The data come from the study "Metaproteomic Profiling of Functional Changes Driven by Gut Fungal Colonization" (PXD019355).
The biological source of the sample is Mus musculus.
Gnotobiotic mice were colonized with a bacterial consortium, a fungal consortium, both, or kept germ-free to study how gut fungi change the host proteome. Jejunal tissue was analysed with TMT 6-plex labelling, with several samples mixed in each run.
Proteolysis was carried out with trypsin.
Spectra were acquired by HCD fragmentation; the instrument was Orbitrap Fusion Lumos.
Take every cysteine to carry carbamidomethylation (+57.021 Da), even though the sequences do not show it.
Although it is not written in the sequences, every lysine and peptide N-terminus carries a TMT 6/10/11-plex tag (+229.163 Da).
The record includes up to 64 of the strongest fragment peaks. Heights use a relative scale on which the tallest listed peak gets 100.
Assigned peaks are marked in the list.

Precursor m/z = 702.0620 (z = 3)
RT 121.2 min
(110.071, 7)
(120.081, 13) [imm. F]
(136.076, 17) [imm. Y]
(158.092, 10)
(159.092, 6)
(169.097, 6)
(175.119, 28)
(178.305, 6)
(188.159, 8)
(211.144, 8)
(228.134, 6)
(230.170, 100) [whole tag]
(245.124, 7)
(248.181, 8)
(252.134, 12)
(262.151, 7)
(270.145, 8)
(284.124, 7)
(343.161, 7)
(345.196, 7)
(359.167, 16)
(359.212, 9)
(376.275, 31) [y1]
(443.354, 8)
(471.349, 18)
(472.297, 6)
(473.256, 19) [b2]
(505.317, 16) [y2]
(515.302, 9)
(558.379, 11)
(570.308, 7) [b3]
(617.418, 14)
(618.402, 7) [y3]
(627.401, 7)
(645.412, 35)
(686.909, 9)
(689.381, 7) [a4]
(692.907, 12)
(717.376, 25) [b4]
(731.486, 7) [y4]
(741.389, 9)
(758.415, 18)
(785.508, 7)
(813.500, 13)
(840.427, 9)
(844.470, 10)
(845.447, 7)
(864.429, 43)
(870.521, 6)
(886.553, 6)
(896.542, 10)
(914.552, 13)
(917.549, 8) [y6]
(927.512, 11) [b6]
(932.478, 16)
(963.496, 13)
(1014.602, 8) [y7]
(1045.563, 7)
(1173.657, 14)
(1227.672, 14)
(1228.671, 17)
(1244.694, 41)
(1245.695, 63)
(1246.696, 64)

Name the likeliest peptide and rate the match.
  QDPFPLYPGELLEK: 98%

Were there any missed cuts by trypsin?
None present.